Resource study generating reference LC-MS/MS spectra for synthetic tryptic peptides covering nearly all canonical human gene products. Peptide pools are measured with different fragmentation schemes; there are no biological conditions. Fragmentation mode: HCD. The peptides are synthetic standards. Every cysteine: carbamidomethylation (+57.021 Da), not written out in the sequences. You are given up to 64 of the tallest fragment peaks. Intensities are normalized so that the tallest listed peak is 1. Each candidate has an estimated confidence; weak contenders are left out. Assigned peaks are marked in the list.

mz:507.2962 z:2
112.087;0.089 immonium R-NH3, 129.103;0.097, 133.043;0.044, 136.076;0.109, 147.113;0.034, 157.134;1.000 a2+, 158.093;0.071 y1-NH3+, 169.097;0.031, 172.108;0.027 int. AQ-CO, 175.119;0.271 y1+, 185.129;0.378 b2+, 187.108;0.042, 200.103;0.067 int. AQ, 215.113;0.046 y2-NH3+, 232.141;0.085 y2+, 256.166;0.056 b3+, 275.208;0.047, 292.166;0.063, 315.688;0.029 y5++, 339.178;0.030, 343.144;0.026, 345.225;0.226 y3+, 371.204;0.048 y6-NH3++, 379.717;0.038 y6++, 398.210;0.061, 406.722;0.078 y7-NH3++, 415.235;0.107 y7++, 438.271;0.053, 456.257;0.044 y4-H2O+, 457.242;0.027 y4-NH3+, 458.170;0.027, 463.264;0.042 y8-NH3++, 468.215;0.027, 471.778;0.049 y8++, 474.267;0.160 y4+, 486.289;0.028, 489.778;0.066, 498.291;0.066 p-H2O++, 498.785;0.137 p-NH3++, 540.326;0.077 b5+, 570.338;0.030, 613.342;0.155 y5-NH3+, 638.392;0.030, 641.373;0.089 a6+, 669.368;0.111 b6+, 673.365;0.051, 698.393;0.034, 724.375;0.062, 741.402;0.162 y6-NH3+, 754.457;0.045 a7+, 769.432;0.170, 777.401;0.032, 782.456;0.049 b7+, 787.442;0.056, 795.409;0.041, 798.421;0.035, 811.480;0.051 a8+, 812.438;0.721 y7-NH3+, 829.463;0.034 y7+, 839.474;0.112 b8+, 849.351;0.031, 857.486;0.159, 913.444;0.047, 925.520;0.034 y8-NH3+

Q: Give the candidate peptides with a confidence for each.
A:
#1 AIAQRELGR [high]

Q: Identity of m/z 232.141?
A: Peak m/z 232.141 -> y2+: the last 2 residues (GR), charge 1+.

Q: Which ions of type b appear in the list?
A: b2, b3, b5, b6, b7 and b8.

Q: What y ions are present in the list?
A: y1, y2, y3, y4, y5, y6, y7 and y8.

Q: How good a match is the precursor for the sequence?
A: Theoretical m/z = 507.2962, thus error = +0.1 ppm.